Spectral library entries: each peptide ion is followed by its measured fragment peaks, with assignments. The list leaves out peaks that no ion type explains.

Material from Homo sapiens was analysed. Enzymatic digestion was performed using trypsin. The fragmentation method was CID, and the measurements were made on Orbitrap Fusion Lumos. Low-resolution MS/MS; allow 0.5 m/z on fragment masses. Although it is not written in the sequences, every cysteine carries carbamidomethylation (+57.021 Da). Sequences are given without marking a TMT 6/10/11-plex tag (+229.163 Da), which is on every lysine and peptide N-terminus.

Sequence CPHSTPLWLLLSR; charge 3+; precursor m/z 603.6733
    Mz 312.86 y 41 ann b3^2
    Mz 356.40 y 32 ann b4^2
    Mz 390.13 y 11 ann b1
    Mz 397.92 y 100 ann b5-H2O^2
    Mz 406.92 y 38 ann b5^2
    Mz 488.39 y 26 ann y4
    Mz 499.67 y 51 ann y8^2
    Mz 512.07 y 39 ann b7^2
    Mz 598.04 y 44 ann prec-H2O^3
    Mz 624.39 y 13 ann b3
    Mz 661.77 y 29 ann b9^2 or y11^2
    Mz 718.31 y 27 ann b10^2
    Mz 787.57 y 29 ann y6
    Mz 812.43 y 29 ann b5
    Mz 813.40 y 16 ann b5 isotope
    Mz 997.69 y 46 ann y8
Assignment confidence: 99%